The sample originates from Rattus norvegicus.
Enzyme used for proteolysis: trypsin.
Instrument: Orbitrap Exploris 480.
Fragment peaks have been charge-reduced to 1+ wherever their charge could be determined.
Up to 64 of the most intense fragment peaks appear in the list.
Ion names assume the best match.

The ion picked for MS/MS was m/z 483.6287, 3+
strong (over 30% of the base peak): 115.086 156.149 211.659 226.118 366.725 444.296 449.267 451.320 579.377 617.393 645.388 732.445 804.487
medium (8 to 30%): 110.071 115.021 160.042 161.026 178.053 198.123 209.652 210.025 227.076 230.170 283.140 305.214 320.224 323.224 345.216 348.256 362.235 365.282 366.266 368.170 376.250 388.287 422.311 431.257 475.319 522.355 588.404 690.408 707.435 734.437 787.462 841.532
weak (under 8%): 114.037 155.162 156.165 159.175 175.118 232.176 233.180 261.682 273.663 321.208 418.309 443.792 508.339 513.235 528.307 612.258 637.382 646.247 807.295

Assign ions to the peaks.
y1 at 451.320, y2 at 522.355, y2²⁺ at 261.682, y3 at 579.377, y4 at 707.435, y5 at 804.487, b1 at 362.235, b2 at 449.267, b4 at 645.388, y4-NH3 at 690.408, y5-NH3 at 787.462, b2-H2O at 431.257, b3-H2O at 528.307, a4 at 617.393, int PQG at 283.140, cleaved tag at 305.214

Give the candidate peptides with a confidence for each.
#1 [TMTpro]-GSPVPQGAK[TMTpro] | 0.99

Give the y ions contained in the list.
y1, y2, y3, y4 and y5.

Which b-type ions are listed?
b1, b2 and b4.